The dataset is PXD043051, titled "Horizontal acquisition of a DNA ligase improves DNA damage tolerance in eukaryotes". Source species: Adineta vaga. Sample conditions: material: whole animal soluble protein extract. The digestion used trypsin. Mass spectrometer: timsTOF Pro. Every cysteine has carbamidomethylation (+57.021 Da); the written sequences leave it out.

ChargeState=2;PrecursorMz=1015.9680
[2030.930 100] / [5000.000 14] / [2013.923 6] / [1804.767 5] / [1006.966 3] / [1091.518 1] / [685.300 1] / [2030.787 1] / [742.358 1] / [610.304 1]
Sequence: IIHMDGYSKEDFEQYR
Match confidence: uncertain
Measured neutral mass: 2029.921 Da
Assignments: b5+ 610.304, y5+ 742.358, precursor-H2O++ 1006.966, y14+ 1804.767, precursor+ 2030.930